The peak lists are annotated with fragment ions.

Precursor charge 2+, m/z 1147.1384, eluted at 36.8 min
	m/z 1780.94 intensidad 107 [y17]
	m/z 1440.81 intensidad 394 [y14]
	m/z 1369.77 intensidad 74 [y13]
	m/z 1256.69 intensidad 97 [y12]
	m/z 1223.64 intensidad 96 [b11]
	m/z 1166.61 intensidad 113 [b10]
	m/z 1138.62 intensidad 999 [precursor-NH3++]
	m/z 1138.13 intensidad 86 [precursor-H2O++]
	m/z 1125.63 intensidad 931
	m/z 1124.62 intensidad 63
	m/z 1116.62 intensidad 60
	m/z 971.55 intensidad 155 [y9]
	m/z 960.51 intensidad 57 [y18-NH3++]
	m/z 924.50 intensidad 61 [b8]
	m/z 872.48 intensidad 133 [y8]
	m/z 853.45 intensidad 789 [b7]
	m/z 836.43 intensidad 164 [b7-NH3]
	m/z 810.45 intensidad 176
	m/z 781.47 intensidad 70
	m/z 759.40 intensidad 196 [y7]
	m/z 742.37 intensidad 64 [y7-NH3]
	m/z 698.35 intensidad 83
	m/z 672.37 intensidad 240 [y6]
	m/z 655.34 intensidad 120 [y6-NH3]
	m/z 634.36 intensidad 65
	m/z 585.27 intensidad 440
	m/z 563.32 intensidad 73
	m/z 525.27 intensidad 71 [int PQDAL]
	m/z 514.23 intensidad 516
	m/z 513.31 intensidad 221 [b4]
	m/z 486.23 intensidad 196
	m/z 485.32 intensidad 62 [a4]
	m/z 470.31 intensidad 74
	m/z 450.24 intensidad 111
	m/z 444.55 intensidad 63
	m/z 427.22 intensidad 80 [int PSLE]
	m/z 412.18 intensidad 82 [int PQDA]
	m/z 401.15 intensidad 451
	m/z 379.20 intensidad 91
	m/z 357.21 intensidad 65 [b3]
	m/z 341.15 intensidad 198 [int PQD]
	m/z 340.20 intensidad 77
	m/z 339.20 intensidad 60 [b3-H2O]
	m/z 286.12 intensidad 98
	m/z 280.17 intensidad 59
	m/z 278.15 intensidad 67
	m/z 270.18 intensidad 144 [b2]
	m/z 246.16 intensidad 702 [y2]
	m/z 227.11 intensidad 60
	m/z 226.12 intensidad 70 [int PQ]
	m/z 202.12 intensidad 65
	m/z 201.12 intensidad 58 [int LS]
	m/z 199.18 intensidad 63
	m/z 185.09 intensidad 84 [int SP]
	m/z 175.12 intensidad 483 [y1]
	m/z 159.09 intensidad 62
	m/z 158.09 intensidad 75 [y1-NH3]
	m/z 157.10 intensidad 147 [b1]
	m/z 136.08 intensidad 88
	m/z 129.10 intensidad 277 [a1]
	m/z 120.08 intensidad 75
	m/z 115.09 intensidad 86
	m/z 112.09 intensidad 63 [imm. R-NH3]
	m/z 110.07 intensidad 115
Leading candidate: (+43.01)-LLSRPQDALEGVVLSPSLEAR
How sure: 99%
Calculated mass: 2292.2438 Da
Intensity explained: 61%
Cleavages seen: 15 of 20
Taxon: Homo sapiens
Residues the ladder does not order: P5-D7, P16-E19

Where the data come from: Source organism: Homo sapiens. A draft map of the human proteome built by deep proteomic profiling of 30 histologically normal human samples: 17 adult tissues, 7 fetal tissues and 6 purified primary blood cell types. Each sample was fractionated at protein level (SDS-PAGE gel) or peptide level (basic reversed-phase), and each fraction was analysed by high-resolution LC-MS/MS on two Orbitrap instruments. Sample details: clinical group: histologically normal; time: fetal; material: ovary; extract: basic reversed-phase peptide fractionation; method: basic reversed-phase fractionation, LTQ Orbitrap Velos; fraction: 13. Proteins were cut into peptides with trypsin. The spectra were recorded with HCD fragmentation.